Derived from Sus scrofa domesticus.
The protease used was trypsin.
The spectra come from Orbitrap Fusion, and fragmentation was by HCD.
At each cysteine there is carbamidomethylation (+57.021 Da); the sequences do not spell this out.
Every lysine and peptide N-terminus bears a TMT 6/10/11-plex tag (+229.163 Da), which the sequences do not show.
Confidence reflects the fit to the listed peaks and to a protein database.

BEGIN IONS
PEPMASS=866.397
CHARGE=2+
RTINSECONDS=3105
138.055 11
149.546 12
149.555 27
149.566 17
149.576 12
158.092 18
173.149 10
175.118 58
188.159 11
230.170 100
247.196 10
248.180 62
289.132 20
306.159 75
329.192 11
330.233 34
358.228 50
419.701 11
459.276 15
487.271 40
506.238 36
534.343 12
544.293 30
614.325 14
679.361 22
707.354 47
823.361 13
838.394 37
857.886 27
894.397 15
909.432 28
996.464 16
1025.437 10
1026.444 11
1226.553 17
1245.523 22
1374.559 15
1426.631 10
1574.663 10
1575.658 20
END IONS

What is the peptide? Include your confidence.
QEGYMASTEAEMR - 0.99

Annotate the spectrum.
y1	175.118
y2	306.159
y4	506.238
y7	823.361
y8	894.397
y9	1025.437
y11	1245.523
y12	1374.559
b1	358.228
b2	487.271
b3	544.293
b4	707.354
b5	838.394
b6	909.432
b7	996.464
b9	1226.553
b11	1426.631
y1-17	158.092
y2-17	289.132
a1	330.233
a2	459.276
a4	679.361
p-17^2+	857.886
cleaved tag	230.170
y9 M+1	1026.444

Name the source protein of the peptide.
Titin (A0A8D0P1X1), residues 347 to 359; number of other genes with the same peptide: 32.